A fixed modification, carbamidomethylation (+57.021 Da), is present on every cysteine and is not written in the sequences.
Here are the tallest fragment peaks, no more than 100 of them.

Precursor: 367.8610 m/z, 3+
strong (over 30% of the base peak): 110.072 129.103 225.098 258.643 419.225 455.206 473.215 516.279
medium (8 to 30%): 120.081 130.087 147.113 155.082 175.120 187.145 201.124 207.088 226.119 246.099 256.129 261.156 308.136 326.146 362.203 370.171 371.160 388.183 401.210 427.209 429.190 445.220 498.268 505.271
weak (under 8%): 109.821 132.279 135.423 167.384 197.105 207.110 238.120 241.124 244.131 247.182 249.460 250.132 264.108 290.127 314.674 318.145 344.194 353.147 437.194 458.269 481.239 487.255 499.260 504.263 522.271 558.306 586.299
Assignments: 147.113 [y1+]; 261.156 [y2+]; 362.203 [y3+]; 419.225 [y4+]; 516.279 [y5+]; 258.643 [y5++]; 225.098 [b2+]; 326.146 [b3+]; 473.215 [b4+]; 586.299 [b5+]; 129.103 [y1-H2O+]; 130.087 [y1-NH3+]; 244.131 [y2-NH3+]; 344.194 [y3-H2O+]; 401.210 [y4-H2O+]; 498.268 [y5-H2O+]; 250.132 [y5-NH3++]; 207.088 [b2-H2O+]; 308.136 [b3-H2O+]; 455.206 [b4-H2O+]; 197.105 [a2+]; 445.220 [a4+]; 558.306 [a5+]; 155.082 [internal-PG]; 238.120 [internal-PGT-H2O]; 256.129 [internal-PGT]; 370.171 [internal-PGTN]; 110.072 [imm(H)]; 120.081 [imm(F)]
Proposed peptide: HSTFIPGTNK, near certain, 99%
Elemental formula: C49H76N14O15; Monoisotopic mass: 1100.5615 Da; Organism: Homo sapiens; Observed mass: 1100.561 Da; Stretches of unproven order: H1-S2

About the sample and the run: The material is from Homo sapiens. The proteins had been digested by trypsin. Fragmentation | HCD.